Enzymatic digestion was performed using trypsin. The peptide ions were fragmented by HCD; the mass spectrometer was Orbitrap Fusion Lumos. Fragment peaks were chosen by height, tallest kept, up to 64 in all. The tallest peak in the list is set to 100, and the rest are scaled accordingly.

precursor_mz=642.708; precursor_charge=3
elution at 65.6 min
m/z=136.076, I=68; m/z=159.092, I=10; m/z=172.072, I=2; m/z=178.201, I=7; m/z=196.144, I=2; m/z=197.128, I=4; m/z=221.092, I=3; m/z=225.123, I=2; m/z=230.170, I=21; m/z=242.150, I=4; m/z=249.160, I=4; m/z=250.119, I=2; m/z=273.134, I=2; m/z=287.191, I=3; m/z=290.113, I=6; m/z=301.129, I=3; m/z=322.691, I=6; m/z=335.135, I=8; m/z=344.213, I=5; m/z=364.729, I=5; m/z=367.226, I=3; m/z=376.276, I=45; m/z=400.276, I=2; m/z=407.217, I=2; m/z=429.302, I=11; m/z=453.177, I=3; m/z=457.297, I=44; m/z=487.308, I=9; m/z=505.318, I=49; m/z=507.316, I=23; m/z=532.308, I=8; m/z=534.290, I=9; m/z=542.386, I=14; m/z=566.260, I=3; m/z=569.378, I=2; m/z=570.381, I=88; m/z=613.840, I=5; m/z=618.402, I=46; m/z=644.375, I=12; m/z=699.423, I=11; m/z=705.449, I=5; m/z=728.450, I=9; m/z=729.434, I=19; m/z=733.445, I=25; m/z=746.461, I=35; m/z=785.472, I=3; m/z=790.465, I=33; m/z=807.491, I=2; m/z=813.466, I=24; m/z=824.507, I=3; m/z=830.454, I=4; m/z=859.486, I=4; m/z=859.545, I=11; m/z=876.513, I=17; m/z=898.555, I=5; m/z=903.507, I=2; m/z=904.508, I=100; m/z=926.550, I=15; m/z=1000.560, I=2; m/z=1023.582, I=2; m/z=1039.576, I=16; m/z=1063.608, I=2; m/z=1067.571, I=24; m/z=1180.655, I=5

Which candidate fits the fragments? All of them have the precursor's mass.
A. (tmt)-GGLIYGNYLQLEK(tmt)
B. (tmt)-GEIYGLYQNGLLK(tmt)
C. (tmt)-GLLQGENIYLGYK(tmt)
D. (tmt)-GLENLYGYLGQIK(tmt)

Select A ((tmt)-GGLIYGNYLQLEK(tmt)).

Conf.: very strong, 99%
Annotated peaks: y1 (376.276) | y2 (505.318) | y3 (618.402) | y4 (746.461) | y5 (859.545) | b1 (287.191) | b2 (344.213) | b3 (457.297) | b4 (570.381) | b5 (733.445) | b6 (790.465) | b7 (904.508) | b8 (1067.571) | b9 (1180.655) | y2-H2O (487.308) | y4-H2O (728.450) | y4-NH3 (729.434) | y4-H2O++ (364.729) | a3 (429.302) | a4 (542.386) | a5 (705.449) | a7 (876.513) | a8 (1039.576) | internal GN (172.072) | internal YG (221.092) | internal LQ (242.150) | internal YGN (335.135) | immonium Y (136.076) | cleaved tag (230.170)
Further peaks fit a co-eluting peptide: (tmt)-GIGIENIHYLNDGLWHMK(tmt), charge 4, m/z 642.85; its peaks: b2 (400.276) | y2 (507.316) | y3 (644.375) | b5 (699.423) | b6 (813.466) | y4 (830.454) | b7 (926.550) | y6 (1000.560) | b8 (1063.608)